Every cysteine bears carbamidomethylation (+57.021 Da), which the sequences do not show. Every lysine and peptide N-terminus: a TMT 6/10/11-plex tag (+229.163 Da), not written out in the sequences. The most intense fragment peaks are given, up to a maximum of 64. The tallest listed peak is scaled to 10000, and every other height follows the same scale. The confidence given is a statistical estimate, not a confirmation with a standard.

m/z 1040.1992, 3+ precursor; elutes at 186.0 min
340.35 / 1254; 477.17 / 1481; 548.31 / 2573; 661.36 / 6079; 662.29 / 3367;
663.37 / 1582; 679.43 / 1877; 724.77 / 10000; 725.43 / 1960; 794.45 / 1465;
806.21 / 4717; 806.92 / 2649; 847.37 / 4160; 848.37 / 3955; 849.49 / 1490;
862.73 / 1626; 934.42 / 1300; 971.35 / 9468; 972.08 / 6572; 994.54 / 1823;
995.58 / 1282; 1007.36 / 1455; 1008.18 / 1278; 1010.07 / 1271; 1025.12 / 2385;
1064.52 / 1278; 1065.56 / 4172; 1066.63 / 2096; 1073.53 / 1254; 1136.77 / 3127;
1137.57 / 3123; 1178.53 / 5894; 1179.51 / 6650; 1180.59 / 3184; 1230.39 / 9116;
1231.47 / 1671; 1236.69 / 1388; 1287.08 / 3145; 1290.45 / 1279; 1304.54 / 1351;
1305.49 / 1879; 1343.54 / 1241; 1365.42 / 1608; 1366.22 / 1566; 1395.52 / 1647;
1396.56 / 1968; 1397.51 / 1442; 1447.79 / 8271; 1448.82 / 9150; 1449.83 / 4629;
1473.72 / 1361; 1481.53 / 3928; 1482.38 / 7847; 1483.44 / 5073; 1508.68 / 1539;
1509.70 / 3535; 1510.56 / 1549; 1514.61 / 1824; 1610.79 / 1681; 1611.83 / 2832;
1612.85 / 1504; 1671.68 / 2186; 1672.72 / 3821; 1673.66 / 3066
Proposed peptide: CSAIWSEDGCIYPATIASIDFKR - 99%
Modifications: only the fixed ones
Mass error: +2.8 ppm
Source protein: Survival motor neuron protein (SMN1, Q16637)
Protein positions: 98-120
Species: Homo sapiens
Identified fragments:
340.35 y(3)++
477.17 b(2)+
548.31 b(3)+
661.36 b(4)+ or y(3)-H2O+
679.43 y(3)+
724.77 y(11)++
794.45 y(4)+
806.21 y(12)++
847.37 b(5)+
862.73 y(13)++
934.42 b(6)+
971.35 b(15)++ or y(15)++
994.54 y(6)+
995.58 y(6)+ iso1
1065.56 y(7)+
1066.63 y(7)+ iso1
1136.77 y(18)++
1178.53 b(8)+
1365.42 y(22)++
1395.52 b(10)+
1447.79 y(11)+
1448.82 y(11)+ iso1
1508.68 b(11)+
1610.79 y(12)+
1671.68 b(12)+

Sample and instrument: Sample from Homo sapiens. Sample conditions: run type: fraction series; strain: Jurkat; material: cells; health: T-cell acute lymphoblastic leukemia cell line; time: 4 hours; tmt channels: vehicle (DMSO) x3, ALV1 1 µM, ALV2 1 µM; fraction: 2. Proteolytic enzyme: trypsin. Mass spectrometer: Orbitrap Fusion Lumos. Fragmentation method: CID. Low-resolution MS/MS; allow 0.5 m/z on fragment masses.